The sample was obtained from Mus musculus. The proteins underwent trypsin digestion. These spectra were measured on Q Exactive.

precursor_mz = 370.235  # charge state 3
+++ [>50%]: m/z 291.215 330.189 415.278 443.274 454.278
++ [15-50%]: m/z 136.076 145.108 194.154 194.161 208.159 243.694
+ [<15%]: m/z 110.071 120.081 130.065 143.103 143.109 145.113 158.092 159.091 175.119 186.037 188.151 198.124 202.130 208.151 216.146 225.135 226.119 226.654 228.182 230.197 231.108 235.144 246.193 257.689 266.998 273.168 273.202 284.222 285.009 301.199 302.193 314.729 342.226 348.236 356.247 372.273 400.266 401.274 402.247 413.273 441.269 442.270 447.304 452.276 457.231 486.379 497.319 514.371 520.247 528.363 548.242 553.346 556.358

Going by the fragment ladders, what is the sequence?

Precursor (3+) at m/z 370.235: neutral mass 1107.683 Da.

y series (read from the C-terminus; start 19.018, water plus a proton):
y1 291.215: +272.197 = K(+144.10)
y2 454.278: +163.063 = Y
y3 553.346: +99.068 = V
MH+ minus the last y ion: 555.34 = a stretch of undetermined residues

Start at 1.007 (a proton) and follow the b series from the N-terminus:
b1 216.146: +215.139 = A with the terminal +144.10
b2 273.168: +57.022 = G
b3 330.189: +57.021 = G
b4 443.274: +113.085 = L/I
b5 556.358: +113.084 = L/I
From the end of the b ladder to the whole peptide (MH+, less water): 534.32 = a stretch of undetermined residues

With a calculated mass of 1107.690 Da, [iTRAQ4plex]-AGGLLVYK[iTRAQ4plex] is the matched peptide. Caveat: nothing in these steps tells L from I.

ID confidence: 0.90
Ions assigned: 291.215 = y1 | 454.278 = y2 | 553.346 = y3 | 216.146 = b1 | 273.168 = b2 | 330.189 = b3 | 443.274 = b4 | 556.358 = b5 | 273.202 = y1-H2O | 188.151 = a1 | 302.193 = a3 | 415.278 = a4 | 528.363 = a5 | 136.076 = Imm-Y | 145.108 = tag ion